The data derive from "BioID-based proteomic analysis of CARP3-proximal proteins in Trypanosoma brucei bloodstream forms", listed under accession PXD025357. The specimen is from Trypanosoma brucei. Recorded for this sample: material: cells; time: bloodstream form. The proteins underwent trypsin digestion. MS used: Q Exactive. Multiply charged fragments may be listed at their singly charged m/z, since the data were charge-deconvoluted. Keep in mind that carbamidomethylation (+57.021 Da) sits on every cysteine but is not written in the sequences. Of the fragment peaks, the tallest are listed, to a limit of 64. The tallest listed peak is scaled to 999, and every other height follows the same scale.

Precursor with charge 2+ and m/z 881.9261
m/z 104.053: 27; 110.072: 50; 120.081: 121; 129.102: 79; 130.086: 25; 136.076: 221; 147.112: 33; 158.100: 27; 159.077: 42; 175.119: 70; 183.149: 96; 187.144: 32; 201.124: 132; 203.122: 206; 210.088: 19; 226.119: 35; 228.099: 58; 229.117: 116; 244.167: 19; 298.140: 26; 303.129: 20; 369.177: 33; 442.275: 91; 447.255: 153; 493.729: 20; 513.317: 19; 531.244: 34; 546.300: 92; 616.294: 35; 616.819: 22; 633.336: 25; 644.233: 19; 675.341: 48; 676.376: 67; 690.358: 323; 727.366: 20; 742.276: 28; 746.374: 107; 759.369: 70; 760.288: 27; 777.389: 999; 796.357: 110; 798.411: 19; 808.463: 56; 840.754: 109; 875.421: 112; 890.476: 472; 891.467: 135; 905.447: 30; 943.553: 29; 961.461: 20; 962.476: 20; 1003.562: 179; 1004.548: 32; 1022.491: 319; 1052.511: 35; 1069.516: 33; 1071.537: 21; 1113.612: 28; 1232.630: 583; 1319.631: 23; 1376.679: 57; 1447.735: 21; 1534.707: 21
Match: DISAGSPIFEAEGQSVR
Confidence in the match: 0.90
Modified residues: none
Molecular formula: C75H119N21O28
Mass error: -8.9 ppm
Matched intensity: 32%
Stretches of unproven order: D1-I2, G5-S6, P7-I8, G13-V16
Assignments:
y1: 175.119
y5: 546.300
y6: 675.341
y7: 746.374
y8: 875.421
y9: 1022.491
y11: 1232.630
y11(2+): 616.819
y13: 1376.679
y14: 1447.735
b2: 229.117
b6: 531.244
y15-17(2+): 759.369
b3-18: 298.140
b4-18: 369.177
a2: 201.124
internal SAGS: 303.129
immonium F: 120.081